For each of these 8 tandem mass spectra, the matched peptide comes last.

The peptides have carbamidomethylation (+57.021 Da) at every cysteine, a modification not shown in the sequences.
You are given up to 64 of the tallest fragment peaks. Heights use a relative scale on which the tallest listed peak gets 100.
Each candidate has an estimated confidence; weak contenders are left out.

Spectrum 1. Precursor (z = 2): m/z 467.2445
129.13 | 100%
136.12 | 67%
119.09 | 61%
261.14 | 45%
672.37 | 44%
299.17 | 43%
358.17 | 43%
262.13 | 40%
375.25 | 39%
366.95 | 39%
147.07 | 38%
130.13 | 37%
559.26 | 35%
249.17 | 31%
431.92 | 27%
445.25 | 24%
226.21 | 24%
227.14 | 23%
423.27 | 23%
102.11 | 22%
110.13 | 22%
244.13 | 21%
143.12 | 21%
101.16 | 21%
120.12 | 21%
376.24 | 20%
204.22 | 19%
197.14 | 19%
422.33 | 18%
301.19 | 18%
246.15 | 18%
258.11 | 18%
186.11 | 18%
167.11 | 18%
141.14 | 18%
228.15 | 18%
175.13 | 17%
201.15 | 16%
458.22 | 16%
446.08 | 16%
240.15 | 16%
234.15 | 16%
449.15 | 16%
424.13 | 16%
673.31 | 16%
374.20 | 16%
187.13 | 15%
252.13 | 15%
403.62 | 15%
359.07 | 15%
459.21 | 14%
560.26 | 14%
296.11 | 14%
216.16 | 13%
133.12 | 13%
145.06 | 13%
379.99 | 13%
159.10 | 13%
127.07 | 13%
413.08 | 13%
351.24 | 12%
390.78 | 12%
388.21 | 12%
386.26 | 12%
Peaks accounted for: 147.07 y1 +K, 261.14 y2 +N, 374.20 y3 +I, 445.25 y4 +A, 559.26 y5 +N, 672.37 y6 +I, 375.25 b3 +TCI, 129.13 y1-H2O, 234.15 a2, 244.13 y2-NH3 or b2-H2O, 458.22 parent-H2O(2+)
Candidates:
- TCINAINK (99%)
Elemental formula: C38H68N12O13S | Calculated mass: 932.4750 Da | Measured neutral mass: 932.474 Da

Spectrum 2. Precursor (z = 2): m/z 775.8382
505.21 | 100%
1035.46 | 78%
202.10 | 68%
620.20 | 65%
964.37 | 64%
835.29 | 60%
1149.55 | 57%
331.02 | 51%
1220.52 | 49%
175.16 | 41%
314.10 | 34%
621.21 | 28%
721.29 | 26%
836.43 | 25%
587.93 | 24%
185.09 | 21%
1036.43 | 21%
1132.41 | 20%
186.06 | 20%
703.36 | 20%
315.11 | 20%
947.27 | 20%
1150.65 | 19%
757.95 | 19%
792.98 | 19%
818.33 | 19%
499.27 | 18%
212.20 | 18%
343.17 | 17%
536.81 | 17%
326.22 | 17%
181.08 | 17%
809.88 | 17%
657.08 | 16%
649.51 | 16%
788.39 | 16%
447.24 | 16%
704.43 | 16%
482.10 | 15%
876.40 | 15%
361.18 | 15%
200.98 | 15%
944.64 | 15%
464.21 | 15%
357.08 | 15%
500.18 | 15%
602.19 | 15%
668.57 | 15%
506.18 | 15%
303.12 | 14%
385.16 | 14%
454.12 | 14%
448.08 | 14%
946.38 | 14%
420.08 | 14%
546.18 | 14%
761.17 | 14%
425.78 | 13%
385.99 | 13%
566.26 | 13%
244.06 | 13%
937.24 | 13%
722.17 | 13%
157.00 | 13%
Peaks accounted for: 175.16 y1 +R, 361.18 y3 +SV, 505.21 y5 +GS, 620.20 y6 +N[Deamidated], 721.29 y7 +T, 835.29 y8 +N, 964.37 y9 +E, 1035.46 y10 +A, 1149.55 y11 +N, 1220.52 y12 +A, 202.10 b2 +SN, 331.02 b3 +E, 157.00 y1-H2O, 343.17 y3-H2O, 818.33 y8-NH3, 946.38 y9-H2O, 1132.41 y11-NH3, 185.09 b2-NH3, 314.10 b3-NH3, 385.16 b4-NH3, 303.12 a3, 506.18 y5 13C, 621.21 y6 13C, 722.17 y7 13C, 836.43 y8 13C, 1036.43 y10 13C, 1150.65 y11 13C
Candidates:
- SNEANAENTN[Deamidated]GSSVR (99%)
Elemental formula: C58H95N21O29 | Calculated mass: 1549.6605 Da | Measured neutral mass: 1549.662 Da

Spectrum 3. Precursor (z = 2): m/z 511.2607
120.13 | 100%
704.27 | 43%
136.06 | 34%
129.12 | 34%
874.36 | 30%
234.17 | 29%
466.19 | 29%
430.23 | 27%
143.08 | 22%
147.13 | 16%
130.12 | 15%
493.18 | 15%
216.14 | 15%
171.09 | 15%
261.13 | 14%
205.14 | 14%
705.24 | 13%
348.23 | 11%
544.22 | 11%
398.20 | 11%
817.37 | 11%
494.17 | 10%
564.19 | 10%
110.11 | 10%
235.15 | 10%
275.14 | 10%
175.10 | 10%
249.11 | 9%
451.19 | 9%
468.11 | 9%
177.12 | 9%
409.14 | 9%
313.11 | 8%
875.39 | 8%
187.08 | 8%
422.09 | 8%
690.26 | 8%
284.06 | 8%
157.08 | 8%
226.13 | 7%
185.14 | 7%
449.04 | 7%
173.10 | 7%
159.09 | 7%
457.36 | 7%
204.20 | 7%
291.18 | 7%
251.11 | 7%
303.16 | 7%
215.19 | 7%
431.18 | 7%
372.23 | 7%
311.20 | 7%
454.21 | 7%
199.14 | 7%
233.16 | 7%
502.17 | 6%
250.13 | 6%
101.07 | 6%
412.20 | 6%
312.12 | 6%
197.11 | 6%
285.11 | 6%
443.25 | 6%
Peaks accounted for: 147.13 y1 +K, 234.17 y2 +S, 430.23 y4 +PV, 544.22 y5 +N, 704.27 y6 +C, 817.37 y7 +I, 409.14 y7(2+), 874.36 y8 +G, 205.14 b2 +FG, 129.12 y1-H2O, 412.20 y4-H2O, 187.08 b2-H2O, 177.12 a2, 564.19 a5, 502.17 parent-H2O(2+), 431.18 y4 13C, 705.24 y6 13C
Candidates:
- FGICNPVSK (99%)
Elemental formula: C45H72N12O13S | Calculated mass: 1020.5063 Da | Measured neutral mass: 1020.507 Da

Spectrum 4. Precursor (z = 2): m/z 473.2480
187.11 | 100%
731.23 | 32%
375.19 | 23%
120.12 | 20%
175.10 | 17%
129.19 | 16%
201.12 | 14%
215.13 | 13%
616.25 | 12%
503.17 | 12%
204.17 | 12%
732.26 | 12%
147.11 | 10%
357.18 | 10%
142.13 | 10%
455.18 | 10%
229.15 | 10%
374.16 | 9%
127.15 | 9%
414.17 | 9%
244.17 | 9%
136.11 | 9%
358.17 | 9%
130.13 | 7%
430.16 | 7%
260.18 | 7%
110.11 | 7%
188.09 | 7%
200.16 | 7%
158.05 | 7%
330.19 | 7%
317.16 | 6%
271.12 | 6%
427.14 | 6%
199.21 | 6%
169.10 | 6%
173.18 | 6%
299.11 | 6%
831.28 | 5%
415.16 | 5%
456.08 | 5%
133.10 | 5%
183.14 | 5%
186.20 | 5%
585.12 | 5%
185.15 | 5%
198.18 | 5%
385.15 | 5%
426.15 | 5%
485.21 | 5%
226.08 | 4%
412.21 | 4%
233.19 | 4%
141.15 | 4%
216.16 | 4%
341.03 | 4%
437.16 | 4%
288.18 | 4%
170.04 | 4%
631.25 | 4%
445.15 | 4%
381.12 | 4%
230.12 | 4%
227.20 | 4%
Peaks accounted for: 147.11 y1 +K, 260.18 y2 +L, 374.16 y3 +N, 503.17 y4 +E, 616.25 y5 +I, 731.23 y6 +D, 215.13 b2 +VN[Deamidated], 330.19 b3 +D, 485.21 y4-H2O, 426.15 b4-NH3, 187.11 a2, 357.18 y3-NH3 or y6-H2O(2+), 732.26 y6 13C
Candidates:
- VN[Deamidated]DIENLK (99%)
Elemental formula: C40H68N10O16 | Calculated mass: 944.4815 Da | Measured neutral mass: 944.481 Da

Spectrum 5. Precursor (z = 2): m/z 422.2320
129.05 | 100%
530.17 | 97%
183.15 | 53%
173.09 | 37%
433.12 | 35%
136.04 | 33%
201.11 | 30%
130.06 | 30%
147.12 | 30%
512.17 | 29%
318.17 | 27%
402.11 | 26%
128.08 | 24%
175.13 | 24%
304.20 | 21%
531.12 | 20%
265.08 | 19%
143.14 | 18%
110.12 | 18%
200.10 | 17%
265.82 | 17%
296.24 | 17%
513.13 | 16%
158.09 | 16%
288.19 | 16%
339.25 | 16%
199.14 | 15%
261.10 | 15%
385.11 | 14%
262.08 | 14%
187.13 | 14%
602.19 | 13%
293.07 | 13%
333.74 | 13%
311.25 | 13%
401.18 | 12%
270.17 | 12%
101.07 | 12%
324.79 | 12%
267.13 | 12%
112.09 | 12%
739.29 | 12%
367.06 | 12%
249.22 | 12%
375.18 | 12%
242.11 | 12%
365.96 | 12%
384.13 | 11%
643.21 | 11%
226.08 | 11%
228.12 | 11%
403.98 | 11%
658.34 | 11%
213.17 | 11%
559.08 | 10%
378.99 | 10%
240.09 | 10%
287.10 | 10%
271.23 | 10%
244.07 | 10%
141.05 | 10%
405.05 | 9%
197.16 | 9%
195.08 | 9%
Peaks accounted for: 147.12 y1 +K, 261.10 y2 +N, 318.17 y3 +G, 433.12 y4 +N[Deamidated], 530.17 y5 +P, 201.11 b2 +VT, 129.05 y1-H2O, 244.07 y2-NH3, 183.15 b2-H2O, 296.24 b3-H2O, 173.09 a2, 531.12 y5 13C
Candidates:
- VTLPN[Deamidated]GNK (95%)
Elemental formula: C36H62N10O13 | Calculated mass: 842.4498 Da | Measured neutral mass: 842.449 Da

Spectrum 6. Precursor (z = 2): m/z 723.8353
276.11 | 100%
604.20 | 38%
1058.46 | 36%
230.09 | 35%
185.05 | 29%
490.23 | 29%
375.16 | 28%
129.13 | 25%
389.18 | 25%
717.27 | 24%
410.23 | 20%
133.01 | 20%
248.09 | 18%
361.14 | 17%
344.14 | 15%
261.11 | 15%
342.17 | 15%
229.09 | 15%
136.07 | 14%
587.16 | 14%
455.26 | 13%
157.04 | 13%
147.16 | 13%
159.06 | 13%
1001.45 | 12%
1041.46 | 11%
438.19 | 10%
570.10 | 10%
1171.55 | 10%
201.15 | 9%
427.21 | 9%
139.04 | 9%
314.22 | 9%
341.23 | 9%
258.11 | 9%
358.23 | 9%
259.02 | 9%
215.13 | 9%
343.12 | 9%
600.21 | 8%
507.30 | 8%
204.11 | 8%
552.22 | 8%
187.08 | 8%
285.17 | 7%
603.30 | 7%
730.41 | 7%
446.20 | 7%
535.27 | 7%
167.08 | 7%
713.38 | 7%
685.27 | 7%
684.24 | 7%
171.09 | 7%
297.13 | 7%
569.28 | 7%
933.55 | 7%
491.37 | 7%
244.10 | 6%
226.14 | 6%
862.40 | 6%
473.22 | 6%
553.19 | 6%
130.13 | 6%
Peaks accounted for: 147.16 y1 +K, 261.11 y2 +N, 375.16 y3 +N, 490.23 y4 +N[Deamidated], 604.20 y5 +N, 717.27 y6 +L, 1001.45 y9 +GNL, 1058.46 y10 +G, 1171.55 y11 +I, 276.11 b2 +CD, 389.18 b3 +I, 446.20 b4 +G, 730.41 b7 +GNL, 129.13 y1-H2O, 244.10 y2-NH3, 358.23 y3-NH3, 587.16 y5-NH3, 1041.46 y10-NH3, 258.11 b2-H2O, 600.21 b6-NH3, 713.38 b7-NH3, 133.01 a1, 248.09 a2, 361.14 a3, 491.37 y4 13C
Candidates:
- CDIGGNLLNN[Deamidated]NNK (90%)
- CDIGGNLLNNN[Deamidated]NK (5%)
Elemental formula: C57H95N19O23S | Calculated mass: 1445.6569 Da | Measured neutral mass: 1445.656 Da

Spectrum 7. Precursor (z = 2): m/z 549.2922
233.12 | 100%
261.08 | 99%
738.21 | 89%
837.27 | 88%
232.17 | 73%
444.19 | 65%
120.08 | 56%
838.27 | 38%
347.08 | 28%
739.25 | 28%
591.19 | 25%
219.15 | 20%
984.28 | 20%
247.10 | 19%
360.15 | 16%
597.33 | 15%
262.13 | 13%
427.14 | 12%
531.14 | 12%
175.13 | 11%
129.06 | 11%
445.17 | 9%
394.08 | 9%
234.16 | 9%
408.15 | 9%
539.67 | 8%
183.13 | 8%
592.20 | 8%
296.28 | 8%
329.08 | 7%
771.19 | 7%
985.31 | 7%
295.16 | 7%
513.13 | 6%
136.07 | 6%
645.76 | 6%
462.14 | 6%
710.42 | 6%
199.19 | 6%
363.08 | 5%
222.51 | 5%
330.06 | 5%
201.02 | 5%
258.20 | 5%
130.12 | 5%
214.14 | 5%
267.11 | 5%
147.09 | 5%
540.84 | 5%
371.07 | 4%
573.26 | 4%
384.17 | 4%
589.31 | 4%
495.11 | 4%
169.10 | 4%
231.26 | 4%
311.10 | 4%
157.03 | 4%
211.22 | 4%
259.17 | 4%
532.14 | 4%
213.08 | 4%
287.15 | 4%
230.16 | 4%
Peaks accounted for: 175.13 y1 +R, 232.17 y2 +G, 347.08 y3 +N[Deamidated], 444.19 y4 +P, 222.51 y4(2+), 591.19 y5 +F, 296.28 y5(2+), 738.21 y6 +F, 837.27 y7 +V, 984.28 y8 +F, 261.08 b2 +IF, 360.15 b3 +V, 157.03 y1-H2O, 329.08 y3-H2O, 427.14 y4-NH3, 233.12 a2, 120.08 F immonium, 445.17 y4 13C, 592.20 y5 13C, 739.25 y6 13C, 838.27 y7 13C, 985.31 y8 13C
Candidates:
- IFVFFPN[Deamidated]GR (99%)
Elemental formula: C55H76N12O12 | Calculated mass: 1096.5706 Da | Measured neutral mass: 1096.570 Da

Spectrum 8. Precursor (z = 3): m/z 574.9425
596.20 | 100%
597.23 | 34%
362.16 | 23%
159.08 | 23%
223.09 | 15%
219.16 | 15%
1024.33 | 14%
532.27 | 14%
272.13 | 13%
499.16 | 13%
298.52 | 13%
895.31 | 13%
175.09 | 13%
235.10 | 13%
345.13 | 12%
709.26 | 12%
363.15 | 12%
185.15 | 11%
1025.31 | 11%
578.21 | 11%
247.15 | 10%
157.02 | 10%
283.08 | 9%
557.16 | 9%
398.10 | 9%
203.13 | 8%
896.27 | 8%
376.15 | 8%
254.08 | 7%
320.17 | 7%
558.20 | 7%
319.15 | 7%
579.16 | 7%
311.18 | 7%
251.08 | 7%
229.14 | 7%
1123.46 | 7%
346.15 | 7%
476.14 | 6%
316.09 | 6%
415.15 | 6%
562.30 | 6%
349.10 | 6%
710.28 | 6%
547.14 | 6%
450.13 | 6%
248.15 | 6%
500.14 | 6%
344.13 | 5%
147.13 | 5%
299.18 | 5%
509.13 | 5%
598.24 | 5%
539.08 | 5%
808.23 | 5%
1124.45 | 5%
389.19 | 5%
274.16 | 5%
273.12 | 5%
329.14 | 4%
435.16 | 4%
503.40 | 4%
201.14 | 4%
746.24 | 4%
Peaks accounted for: 147.13 y1 +K, 362.16 y3 +NT, 499.16 y4 +H, 596.20 y5 +P, 298.52 y5(2+), 709.26 y6 +I, 895.31 y7 +W, 1024.33 y8 +E, 1123.46 y9 +V, 562.30 y9(2+), 344.13 y3-H2O, 345.13 y3-NH3, 578.21 y5-H2O, 159.08 W immonium, 500.14 y4 13C, 597.23 y5 13C, 710.28 y6 13C, 896.27 y7 13C, 1025.31 y8 13C, 1124.45 y9 13C
Candidates:
- N[Deamidated]SSYFVEWIPHNTK (99%)
Elemental formula: C80H111N19O24 | Calculated mass: 1721.8049 Da | Measured neutral mass: 1721.806 Da

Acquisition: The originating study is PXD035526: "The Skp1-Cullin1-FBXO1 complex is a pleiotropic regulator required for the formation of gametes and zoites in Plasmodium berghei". Source organism: Plasmodium berghei anka. Fragments were measured at unit resolution, so match them within 0.5 m/z.